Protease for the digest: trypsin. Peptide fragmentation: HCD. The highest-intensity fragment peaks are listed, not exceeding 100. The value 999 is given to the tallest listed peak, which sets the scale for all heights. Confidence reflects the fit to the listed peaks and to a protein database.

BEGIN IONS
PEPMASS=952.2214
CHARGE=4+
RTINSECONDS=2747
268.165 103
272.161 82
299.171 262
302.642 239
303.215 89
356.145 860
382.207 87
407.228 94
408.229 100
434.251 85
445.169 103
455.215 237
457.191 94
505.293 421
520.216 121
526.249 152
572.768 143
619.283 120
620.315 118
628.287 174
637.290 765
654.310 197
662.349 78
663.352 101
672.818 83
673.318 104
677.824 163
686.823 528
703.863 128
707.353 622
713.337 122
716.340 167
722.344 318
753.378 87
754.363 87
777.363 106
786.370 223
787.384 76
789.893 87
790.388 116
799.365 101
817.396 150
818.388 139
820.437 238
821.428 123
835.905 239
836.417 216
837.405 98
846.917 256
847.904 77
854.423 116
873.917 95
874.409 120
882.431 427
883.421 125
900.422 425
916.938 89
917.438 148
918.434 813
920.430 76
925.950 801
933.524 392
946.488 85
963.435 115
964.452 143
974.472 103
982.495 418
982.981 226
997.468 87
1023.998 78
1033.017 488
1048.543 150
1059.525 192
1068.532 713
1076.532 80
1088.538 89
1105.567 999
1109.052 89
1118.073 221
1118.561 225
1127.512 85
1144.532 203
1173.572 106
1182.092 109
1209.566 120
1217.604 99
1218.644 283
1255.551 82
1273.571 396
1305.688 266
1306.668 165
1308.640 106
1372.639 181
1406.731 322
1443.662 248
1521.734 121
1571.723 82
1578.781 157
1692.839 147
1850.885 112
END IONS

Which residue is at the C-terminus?
R, arginine.

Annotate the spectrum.
303.215 y2 +KR, 434.251 y3 +M, 505.293 y4 +A, 620.315 y5 +D, 707.353 y6 +S, 820.437 y7 +I, 933.524 y8 +L, 1048.543 y9 +D, 1105.567 y10 +G, 1218.644 y11 +I, 1305.688 y12 +S, 1406.731 y13 +T, 703.863 y13^2, 1521.734 y14 +D, 1578.781 y15 +G, 789.893 y15^2, 1692.839 y16 +N, 846.917 y16^2, 882.431 y17^2 +A, 1850.885 y18 +S, 925.950 y18^2, 982.495 y19^2 +I, 1033.017 y20^2 +T, 1068.532 y21^2 +A, 1118.073 y22^2 +V, 1182.092 y23^2 +Q, 1217.604 y24^2 +A, 520.216 b4, 716.340 b6 +PV, 817.396 b7 +T, 918.434 b8 +T, 1144.532 b10 +PE, 572.768 b10^2, 1273.571 b11 +E, 637.290 b11^2, 1372.639 b12 +V, 686.823 b12^2, 1443.662 b13 +A, 722.344 b13^2, 1571.723 b14 +Q, 786.370 b14^2, 835.905 b15^2 +V, 1088.538 y10-NH3, 873.917 y17-NH3^2, 916.938 y18-H2O^2, 917.438 y18-NH3^2, 1023.998 y20-H2O^2, 1059.525 y21-H2O^2, 1109.052 y22-H2O^2, 1173.572 y23-NH3^2, 799.365 b7-H2O, 900.422 b8-H2O, 997.468 b9-H2O, 1127.512 b10-NH3, 1209.566 b11-CH4SO, 1255.551 b11-H2O, 628.287 b11-H2O^2, 1308.640 b12-CH4SO, 677.824 b12-H2O^2, 713.337 b13-H2O^2, 777.363 b14-H2O^2, 272.161 int VAT, 299.171 int VAQ, 356.145 int PEE, 455.215 int PEEV, 457.191 int TPEE, 526.249 int PEEVA, 654.310 int PEEVAQ, 790.388 y15^2 M+1

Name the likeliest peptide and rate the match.
  EM(ox)SRPVTTPEEVAQVATISANGDTSIGDLISDAMKR (0.99)

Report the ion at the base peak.
Ion: y10. m/z: 1105.567. Corresponds to the last 10 residues (GDLISDAMKR), charge 1+.

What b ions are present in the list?
b4, b6, b7, b8, b10, b11, b12, b13, b14 and b15.

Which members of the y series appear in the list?
y2, y3, y4, y5, y6, y7, y8, y9, y10, y11, y12, y13, y14, y15, y16, y17, y18, y19, y20, y21, y22, y23 and y24.

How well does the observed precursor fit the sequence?
+1.4 ppm, based on a calculated m/z of 952.2200.